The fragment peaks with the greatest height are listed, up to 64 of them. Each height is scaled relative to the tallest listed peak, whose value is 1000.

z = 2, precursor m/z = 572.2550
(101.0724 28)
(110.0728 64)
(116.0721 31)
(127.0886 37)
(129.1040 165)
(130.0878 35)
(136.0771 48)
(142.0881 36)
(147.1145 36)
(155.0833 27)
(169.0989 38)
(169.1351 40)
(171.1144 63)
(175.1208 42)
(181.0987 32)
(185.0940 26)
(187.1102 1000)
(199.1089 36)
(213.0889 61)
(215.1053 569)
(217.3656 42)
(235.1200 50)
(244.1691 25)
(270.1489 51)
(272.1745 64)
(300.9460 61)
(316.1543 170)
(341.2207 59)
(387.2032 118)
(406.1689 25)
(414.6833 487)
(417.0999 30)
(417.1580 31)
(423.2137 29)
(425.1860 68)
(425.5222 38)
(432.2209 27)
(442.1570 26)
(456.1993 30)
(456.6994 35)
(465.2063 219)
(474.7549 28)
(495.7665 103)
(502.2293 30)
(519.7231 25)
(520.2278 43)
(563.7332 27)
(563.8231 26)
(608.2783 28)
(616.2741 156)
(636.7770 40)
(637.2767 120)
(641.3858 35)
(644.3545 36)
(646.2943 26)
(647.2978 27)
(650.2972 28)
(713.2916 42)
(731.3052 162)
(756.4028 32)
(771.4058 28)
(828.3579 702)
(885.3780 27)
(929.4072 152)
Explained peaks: y1+ (116.0721), internal TP-CO (171.1144), internal TP-H2O (181.0987), internal PD-CO (185.0940), a2+ (187.1102), internal TP (199.1089), internal PD (213.0889), b2+ (215.1053), y2+ (272.1745), b3+ (316.1543), y3+ (387.2032), y7-NH3++ (406.1689), y7++ (414.6833), y8-H2O++ (456.1993), y8-H2O++ M+1 (456.6994), y8++ (465.2063), y4+ (502.2293), y5+ (616.2741), y6-H2O+ (713.2916), y6+ (731.3052), y7+ (828.3579), y8+ (929.4072)
Best hit: DVTPDNDDRP, probability 99%
PTMs: none
Calculated monoisotopic mass: 1142.4840 Da
Error: +10.0 ppm
Explained intensity: 70%
Neutral mass: 1142.495 Da
Order not fixed by the main ion series: D1-V2

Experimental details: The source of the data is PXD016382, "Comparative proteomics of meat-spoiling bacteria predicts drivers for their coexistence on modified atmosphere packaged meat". The digestion used trypsin. Instrument: Q Exactive HF-X (fragmentation by HCD).